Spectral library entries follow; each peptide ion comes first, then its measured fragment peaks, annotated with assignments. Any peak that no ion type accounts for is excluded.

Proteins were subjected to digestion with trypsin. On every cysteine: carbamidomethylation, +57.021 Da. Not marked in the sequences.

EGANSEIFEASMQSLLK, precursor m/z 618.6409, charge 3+
84.081 , 45 K-NH3 immonium
102.053 , 52 a1
260.187 , 42 y2
354.145 , 42 b4-H2O
460.307 , 63 y4
570.217 , 45 b6-H2O
570.361 , 42 y5-H2O
588.221 , 63 b6
701.315 , 48 b7
719.440 , 42 y6
806.439 , 100 y7
831.339 , 42 b8-NH3
848.395 , 66 b8
877.506 , 42 y8
1006.550 , 46 y9
1135.590 , 45 y10-H2O
1153.619 , 45 y10
1377.766 , 21 y12-H2O
How sure: 0.99

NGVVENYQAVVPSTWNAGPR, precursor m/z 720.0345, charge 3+
172.073 , 32 b2
255.139 , 51 y2-NH3
271.136 , 49 b3
400.218 , 32 y4
499.258 , 32 b5
586.268 , 22 internal-PSTWN
596.269 , 31 b6-NH3
700.365 , 31 y6
801.438 , 55 y7
821.397 , 18 y15-H2O^2+
888.449 , 37 y8
958.438 , 19 b9-NH3
968.442 , 18 y9-NH3
975.456 , 39 b9
985.476 , 100 y9
985.502 , 88 y18-NH3^2+
1084.569 , 25 y10
1254.677 , 18 y12
How sure: 0.99